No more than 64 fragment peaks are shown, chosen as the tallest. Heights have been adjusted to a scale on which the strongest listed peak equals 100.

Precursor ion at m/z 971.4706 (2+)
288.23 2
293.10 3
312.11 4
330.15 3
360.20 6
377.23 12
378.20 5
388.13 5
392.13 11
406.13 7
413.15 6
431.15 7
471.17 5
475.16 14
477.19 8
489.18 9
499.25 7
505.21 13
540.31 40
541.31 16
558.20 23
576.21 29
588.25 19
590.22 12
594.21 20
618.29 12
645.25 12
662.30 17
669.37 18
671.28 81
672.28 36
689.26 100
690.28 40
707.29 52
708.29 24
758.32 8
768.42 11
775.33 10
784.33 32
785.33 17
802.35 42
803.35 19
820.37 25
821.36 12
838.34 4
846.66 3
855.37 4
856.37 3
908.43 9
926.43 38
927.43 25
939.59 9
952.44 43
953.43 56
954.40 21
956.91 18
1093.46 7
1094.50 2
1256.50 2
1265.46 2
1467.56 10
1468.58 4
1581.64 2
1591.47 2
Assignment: MTQNPNYYNLQGISHR[+6.0201], 30%; alternatively another sequence or form, 70%
Interpreted peaks: {"y3-NH3": 388.13, "b4": 475.16, "y5-NH3": 558.20, "b6-NH3": 669.37, "y14-H2O^2+": 846.66, "y14^2+": 855.37, "y9": 1093.46, "y9 isotope": 1094.50, "y10": 1256.50, "y12": 1467.56, "y12 isotope": 1468.58}

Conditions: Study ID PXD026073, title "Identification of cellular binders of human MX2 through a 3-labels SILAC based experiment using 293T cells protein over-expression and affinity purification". Material from Homo sapiens was analysed. The study searches for cellular proteins that bind the interferon-induced antiviral protein MX2 in human 293T cells. Tagged MX2, MX1, the MX2 R11-13A mutant, GFP or GFP fused to the MX2 amino-terminal domain, or empty vector were over-expressed in cells labelled by 3-plex SILAC, affinity purified, pooled and compared by binding protein ratios. SILAC-labelled 293T cells transfected with tagged constructs; streptavidin affinity purification; pooled samples on SDS-PAGE, in-gel trypsin digestion; nanoLC C18 reversed phase, Orbitrap Velos Pro, data-dependent Top20 CID. The sample: strain: 293T; material: cell lysate; extract: streptavidin affinity purification. Proteolytic enzyme: trypsin. Instrument used: LTQ Orbitrap Velos. Fragment masses are of low resolution, good to about 0.5 m/z.